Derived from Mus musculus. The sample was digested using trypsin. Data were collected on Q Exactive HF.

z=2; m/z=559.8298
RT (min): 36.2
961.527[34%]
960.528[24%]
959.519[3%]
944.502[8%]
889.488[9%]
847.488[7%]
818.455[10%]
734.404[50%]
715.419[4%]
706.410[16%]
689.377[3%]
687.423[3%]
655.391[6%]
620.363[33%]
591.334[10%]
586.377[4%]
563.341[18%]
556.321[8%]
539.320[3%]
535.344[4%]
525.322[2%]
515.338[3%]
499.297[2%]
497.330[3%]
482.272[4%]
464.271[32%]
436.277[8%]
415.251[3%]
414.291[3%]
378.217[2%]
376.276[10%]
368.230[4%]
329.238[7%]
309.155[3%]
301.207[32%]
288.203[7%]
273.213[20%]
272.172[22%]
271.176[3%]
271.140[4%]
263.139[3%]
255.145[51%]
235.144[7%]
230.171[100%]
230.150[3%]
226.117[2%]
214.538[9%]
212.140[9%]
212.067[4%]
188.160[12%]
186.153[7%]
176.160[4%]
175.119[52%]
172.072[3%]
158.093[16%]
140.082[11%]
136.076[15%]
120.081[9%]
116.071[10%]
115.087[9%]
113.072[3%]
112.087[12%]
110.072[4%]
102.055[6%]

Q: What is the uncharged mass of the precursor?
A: Neutral mass: 1117.645 Da; formula: (m/z − 1.00728) × 2.

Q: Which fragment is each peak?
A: 175.119 (y1 +R), 272.172 (y2 +P), 499.297 (y4 +NL), 556.321 (y5 +G), 655.391 (y6 +V), 818.455 (y7 +Y), 301.207 (b1 +[TMT6plex]-A), 464.271 (b2 +Y), 563.341 (b3 +V), 620.363 (b4 +G), 734.404 (b5 +N), 847.488 (b6 +L), 158.093 (y1-NH3), 255.145 (y2-NH3), 368.230 (y3-NH3), 482.272 (y4-NH3), 273.213 (a1), 436.277 (a2), 535.344 (a3), 706.410 (a5), 172.072 (int GN), 235.144 (int YV-CO), 263.139 (int YV), 271.140 (int VGN), 112.087 (Imm-R-NH3), 136.076 (Imm-Y), 230.171 (intact tag)

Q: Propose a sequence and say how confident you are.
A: [TMT6plex]-AYVGNLPR
Estimated probability: 0.99

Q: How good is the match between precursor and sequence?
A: The deviation from the calculated m/z of 559.8296 is +0.3 ppm.

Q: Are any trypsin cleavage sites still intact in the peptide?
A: It has none.

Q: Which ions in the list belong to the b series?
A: b1, b2, b3, b4, b5 and b6.

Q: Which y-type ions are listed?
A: y1, y2, y4, y5, y6 and y7.